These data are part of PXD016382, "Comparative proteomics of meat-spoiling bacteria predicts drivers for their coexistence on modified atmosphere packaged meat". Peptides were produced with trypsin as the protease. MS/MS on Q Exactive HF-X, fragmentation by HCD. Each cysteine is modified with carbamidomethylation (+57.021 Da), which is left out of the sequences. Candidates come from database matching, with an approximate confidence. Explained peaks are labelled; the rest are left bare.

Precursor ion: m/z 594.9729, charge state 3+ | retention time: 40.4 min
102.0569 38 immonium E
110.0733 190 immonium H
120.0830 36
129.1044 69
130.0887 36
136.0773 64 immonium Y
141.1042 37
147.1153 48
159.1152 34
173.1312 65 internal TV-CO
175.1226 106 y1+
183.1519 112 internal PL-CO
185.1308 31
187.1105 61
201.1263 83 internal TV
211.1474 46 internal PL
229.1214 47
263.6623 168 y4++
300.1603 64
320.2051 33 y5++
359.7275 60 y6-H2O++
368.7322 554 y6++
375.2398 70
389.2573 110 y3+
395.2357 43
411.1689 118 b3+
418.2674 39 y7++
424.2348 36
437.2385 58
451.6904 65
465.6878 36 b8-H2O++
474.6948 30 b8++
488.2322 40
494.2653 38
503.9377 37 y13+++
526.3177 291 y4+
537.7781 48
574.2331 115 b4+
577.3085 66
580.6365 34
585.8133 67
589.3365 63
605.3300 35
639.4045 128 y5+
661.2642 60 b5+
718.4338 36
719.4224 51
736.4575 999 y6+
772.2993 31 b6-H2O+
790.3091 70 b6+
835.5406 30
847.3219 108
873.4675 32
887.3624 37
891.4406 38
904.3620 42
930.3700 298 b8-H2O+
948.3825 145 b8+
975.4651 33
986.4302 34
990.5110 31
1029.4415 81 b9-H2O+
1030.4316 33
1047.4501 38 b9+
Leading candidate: (carb)-TEHYSEGTVPLHTLR [0.85]
PTMs: carbamylation on the N-terminus; Elemental formula: C77H119N23O26; Monoisotopic mass: 1781.8697 Da; Precursor mass error: +15.2 ppm; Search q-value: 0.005; Protein match: Small ribosomal subunit protein uS3 (rpsC, A0A1D2KUI7); Protein positions: 164-178; Protein's organism: Brochothrix thermosphacta